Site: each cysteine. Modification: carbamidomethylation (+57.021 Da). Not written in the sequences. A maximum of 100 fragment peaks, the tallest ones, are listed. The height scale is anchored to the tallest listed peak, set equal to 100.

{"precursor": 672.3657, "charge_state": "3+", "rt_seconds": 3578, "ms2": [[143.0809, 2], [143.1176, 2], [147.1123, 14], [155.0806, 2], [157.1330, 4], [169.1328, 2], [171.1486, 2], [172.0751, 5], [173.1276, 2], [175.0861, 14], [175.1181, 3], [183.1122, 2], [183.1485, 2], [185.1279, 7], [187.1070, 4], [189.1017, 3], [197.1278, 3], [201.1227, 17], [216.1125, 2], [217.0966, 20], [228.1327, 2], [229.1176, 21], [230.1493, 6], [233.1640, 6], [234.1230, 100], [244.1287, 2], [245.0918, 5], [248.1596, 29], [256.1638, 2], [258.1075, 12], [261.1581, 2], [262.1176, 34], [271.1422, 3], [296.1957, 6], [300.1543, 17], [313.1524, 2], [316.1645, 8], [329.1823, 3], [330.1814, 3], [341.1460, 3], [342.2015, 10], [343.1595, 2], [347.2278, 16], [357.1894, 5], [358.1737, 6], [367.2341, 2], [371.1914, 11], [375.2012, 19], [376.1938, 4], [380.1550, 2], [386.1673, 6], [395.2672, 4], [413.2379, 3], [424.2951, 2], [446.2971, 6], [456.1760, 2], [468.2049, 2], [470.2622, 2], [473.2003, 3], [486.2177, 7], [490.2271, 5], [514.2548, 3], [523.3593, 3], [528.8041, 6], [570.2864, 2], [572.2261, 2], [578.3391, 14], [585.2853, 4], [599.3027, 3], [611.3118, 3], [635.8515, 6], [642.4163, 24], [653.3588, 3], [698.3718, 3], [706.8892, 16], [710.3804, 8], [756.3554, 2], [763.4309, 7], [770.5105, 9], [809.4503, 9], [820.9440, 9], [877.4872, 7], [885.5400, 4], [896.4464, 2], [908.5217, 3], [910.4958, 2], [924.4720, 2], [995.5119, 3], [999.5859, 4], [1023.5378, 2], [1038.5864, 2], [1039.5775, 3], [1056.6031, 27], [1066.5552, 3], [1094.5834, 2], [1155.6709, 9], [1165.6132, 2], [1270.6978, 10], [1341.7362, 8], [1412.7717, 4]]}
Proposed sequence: NFLDLAADVGNDKPVVVTK (confidence 99%)
Formula: C90H147N23O29
Monoisotopic mass: 2014.0735 Da
Error: +0.9 ppm
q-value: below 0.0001
Protein match: Carbamoyl-phosphate synthase (glutamine-hydrolyzing) (PTTT1_LOCUS19455, A0A8J9TBH4)
Taxon: Phaeodactylum tricornutum
Measured neutral mass: 2014.075 Da
Stretches of unproven order: N1-F2, P14-V15
Labelled peaks: 234.12 is a2+ | 262.12 is b2+ | 248.16 is y2+ | 1056.60 is y10+ | 642.42 is y6+ | 229.12 is internal LD | 375.20 is b3+ | 201.12 is internal VT | 300.15 is internal DLA | 347.23 is y3+ | 706.89 is y14++ | 147.11 is y1+ | 578.34 is y11++ | 258.11 is internal AAD | 371.19 is internal DLAA | 1270.70 is y12+ | 342.20 is internal LDL | 820.94 is y16++ | 770.51 is y7+ | 1155.67 is y11+ | 1341.74 is y13+ | 763.43 is y15++ | 185.13 is internal LA | 877.49 is y17++ | 233.16 is internal FL-CO | 296.20 is internal PVV | 358.17 is b3-NH3+ | 230.15 is y2-H2O+ | 446.30 is y4+ | 635.85 is y12++ | 528.80 is y10++ | 386.17 is internal DVGN | 490.23 is b4+ | 245.09 is b2-NH3+ | 357.19 is b3-H2O+ | 157.13 is internal LA-CO | 999.59 is y9+ | 885.54 is y8+ | 395.27 is internal PVVV | 1412.77 is y14+ | 1039.58 is y10-NH3+ | 197.13 is internal PV | 413.24 is internal LDLA | 473.20 is b4-NH3+ | 698.37 is y14-NH3++ | 143.08 is internal AA | 173.13 is internal VT-CO | 169.13 is internal PV-CO | 261.16 is internal FL | 183.11 is internal VT-H2O | 1038.59 is y10-H2O+ | 256.16 is internal LAA | 343.16 is internal ADVG | 244.13 is internal DK

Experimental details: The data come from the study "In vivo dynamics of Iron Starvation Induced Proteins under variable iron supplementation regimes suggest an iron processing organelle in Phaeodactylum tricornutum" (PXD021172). Species sampled: Phaeodactylum tricornutum. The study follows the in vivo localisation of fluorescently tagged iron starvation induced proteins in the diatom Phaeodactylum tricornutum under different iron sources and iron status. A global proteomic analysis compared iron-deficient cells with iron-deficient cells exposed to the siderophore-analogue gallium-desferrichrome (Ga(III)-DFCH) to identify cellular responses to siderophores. Sample conditions: material: cells. The proteins had been digested by trypsin. Source instrument: Q Exactive Plus.